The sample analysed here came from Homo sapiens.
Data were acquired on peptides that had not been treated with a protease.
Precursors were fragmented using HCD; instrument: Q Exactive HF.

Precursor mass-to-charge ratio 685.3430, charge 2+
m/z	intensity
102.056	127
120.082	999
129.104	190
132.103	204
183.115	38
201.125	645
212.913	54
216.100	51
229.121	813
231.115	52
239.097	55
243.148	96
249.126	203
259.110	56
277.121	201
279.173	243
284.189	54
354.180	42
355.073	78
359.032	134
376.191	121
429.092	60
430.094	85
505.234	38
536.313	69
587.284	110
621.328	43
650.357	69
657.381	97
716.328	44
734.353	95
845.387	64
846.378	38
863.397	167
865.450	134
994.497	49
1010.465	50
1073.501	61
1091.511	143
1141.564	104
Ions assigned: imm(F) (120.082), b(2) (229.121), a(2) (201.125), y(2) (279.173), y(1) (132.103), internal EF-CO (249.126), internal EF (277.121), b(9) (1091.511), y(7) (865.450), imm(E) (102.056), b(3) (376.191), y(9) (1141.564), internal NK (243.148), y(4) (536.313), y(5) (650.357), b(9)-H2O (1073.501), internal EF-H2O (259.110), internal SQ (216.100), y(8) (994.497), b(4) (505.234)
Call: VEFESQNKEFL (0.99)
Calculated monoisotopic mass: 1368.6561 Da | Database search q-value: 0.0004 | Protein: DNA excision repair protein ERCC-6-like (ERCC6L, Q2NKX8) | Location: 708-718 | Order not shown by the fragments: V1-E2, S5-Q6, K8-E9